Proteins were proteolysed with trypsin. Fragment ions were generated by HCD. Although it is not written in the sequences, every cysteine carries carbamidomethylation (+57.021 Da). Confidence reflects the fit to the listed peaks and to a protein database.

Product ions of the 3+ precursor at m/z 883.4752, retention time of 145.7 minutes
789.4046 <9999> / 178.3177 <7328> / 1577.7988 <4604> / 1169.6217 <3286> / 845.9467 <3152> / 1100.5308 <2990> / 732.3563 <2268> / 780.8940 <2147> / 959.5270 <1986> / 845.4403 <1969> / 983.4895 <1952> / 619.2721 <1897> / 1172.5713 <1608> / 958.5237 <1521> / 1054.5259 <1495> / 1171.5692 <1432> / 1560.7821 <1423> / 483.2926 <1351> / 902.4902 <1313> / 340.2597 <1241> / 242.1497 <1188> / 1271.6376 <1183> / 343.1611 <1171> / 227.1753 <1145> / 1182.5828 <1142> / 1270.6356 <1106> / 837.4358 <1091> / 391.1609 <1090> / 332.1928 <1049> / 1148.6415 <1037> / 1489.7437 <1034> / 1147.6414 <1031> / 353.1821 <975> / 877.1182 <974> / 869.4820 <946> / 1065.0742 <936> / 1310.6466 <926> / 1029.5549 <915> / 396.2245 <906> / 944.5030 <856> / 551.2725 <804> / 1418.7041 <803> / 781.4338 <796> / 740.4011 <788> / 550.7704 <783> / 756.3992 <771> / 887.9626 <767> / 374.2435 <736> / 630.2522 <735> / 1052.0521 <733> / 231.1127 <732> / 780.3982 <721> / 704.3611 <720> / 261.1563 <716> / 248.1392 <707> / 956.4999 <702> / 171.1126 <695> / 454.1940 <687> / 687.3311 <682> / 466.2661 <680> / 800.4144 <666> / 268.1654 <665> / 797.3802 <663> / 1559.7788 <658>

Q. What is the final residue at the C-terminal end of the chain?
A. Lysine, written K.

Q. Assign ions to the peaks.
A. {"261.1563": "y2 +NK", "332.1928": "y3 +A", "781.4338": "y7", "983.4895": "y9 +SD", "1054.5259": "y10 +A", "1182.5828": "y11 +Q", "1310.6466": "y12 +Q", "1577.7988": "y15 +PGL", "789.4046": "y15++", "845.9467": "y16++ +L", "902.4902": "y17++ +L", "171.1126": "b2 +LG", "343.1611": "b4 +GD", "619.2721": "b6 +EF", "732.3563": "b7 +I", "845.4403": "b8 +I", "958.5237": "b9 +L", "1559.7788": "y15-H2O", "1560.7821": "y15-NH3", "780.3982": "y15-H2O++", "780.8940": "y15-NH3++", "837.4358": "y16-NH3++", "454.1940": "b5-H2O", "704.3611": "a7", "227.1753": "II internal", "242.1497": "LQ internal", "268.1654": "LPG internal", "340.2597": "IIL internal", "374.2435": "FII internal", "396.2245": "PGLQ internal"}

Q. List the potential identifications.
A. LGGDEFIILLPGLQQASDAQHLANK
Estimated confidence: high, 99%

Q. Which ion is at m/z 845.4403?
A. Ion b8 is the peak at m/z 845.4403: the first 8 residues (LGGDEFII), charge 1+.

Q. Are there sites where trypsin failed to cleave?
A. No site was missed.

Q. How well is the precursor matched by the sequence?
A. Theoretical m/z = 883.4729, thus error = +2.6 ppm.